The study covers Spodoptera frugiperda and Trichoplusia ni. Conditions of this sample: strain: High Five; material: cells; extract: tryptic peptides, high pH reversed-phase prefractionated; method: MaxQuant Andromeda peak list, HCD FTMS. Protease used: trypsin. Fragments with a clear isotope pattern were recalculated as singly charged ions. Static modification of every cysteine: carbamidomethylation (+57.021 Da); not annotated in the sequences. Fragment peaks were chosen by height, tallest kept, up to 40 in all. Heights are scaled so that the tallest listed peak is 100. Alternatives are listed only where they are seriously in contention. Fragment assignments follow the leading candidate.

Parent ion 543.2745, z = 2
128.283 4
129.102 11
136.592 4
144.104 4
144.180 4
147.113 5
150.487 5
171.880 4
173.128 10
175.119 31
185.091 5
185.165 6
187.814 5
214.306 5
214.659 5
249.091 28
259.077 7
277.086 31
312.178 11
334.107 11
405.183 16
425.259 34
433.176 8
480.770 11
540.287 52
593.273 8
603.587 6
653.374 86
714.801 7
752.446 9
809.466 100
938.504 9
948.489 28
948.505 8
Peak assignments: 175.12: y1, 312.18: y2, 425.26: y3, 540.29: y4, 653.37: y5, 752.45: y6, 809.47: y7, 938.50: y8, 277.09: b2, 334.11: b3, 433.18: b4, 259.08: b2-H2O, 249.09: a2, 405.18: a4
Likeliest peptide: M(ox)EGVIDIHR - confident
PTMs: oxidation on M1
Theoretical neutral mass: 1084.5335 Da
Cleavages seen: 8 of 8
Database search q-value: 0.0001
From protein: Titin isoform X1 (LOC113495447, A0A7E5VNR1)
Residues: 3214-3222
Taxon: Trichoplusia ni
Stretches of unproven order: none